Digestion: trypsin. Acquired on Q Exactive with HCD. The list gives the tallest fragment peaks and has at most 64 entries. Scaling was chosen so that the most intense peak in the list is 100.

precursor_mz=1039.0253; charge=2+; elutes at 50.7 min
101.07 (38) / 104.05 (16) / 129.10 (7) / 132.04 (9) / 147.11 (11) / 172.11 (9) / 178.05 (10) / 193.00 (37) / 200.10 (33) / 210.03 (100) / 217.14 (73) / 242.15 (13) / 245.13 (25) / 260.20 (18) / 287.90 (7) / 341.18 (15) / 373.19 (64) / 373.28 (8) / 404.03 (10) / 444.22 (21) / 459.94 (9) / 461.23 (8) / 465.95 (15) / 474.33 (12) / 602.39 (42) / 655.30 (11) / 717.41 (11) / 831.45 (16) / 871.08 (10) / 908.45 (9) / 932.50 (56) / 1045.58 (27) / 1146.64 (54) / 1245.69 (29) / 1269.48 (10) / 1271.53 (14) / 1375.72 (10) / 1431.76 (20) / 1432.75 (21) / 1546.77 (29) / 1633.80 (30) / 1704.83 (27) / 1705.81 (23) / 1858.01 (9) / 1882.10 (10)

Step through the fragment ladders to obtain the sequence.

Neutral mass 2076.036 Da (precursor m/z 1039.0253, 2+).

Take water plus a proton (19.018) as the start and read the y series from the C-terminus:
y1 147.11: +128.09 = K
y2 260.20: +113.09 = L/I
y3 373.28: +113.08 = L/I
y4 474.33: +101.05 = T
y 602.39: +128.06 = a mass that would fit Q, or A + G
y 717.41: +115.02 = D
y 831.45: +114.04 = N
y 932.50: +101.05 = T
y 1045.58: +113.08 = L/I
y 1146.64: +101.06 = T
y 1245.69: +99.05 = V
y 1431.76: +186.07 = a mass that would fit W, or A + D, or E + G
y 1546.77: +115.01 = maybe D
y 1633.80: +87.03 = S
y 1704.83: +71.03 = A
MH+ minus the last y ion: 372.21 = a gap that this step does not resolve

b series from the N-terminal end, starting value H+ (1.007):
b2 245.13: +244.12 = a mass that would fit F + P, or L/I + M
b3 373.19: +128.06 = Q
b4 444.22: +71.03 = A

Reading, N- to C-terminus: [244.12]QAS[115.01][186.07]VTLTND[128.06]TLLK (unresolved stretches are given as masses). Leu and Ile weigh the same, so both are written L.

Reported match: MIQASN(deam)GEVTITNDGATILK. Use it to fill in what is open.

- MI: calculated 244.125, observed 244.12
- N(deam): calculated 115.027, observed 115.01
- GE: calculated 186.064, observed 186.07
- GA: calculated 128.059, observed 128.06
Whole peptide: calculated 2076.041 Da, measured 2076.036.

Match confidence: very likely
Annotation: immonium Q (101.07), immonium M (104.05), y1-18 (129.10), y1 (147.11), int QA (200.10), a2 (217.14), int IQ (242.15), b2 (245.13), y2 (260.20), b3 (373.19), y3 (373.28), b4 (444.22), y4 (474.33), y6 (602.39), y7 (717.41), y8 (831.45), y18-17(2+) (908.45), y9 (932.50), y10 (1045.58), y11 (1146.64), y12 (1245.69), y14 (1431.76), y14 isotope (1432.75), y15 (1546.77), y16 (1633.80), y17 (1704.83)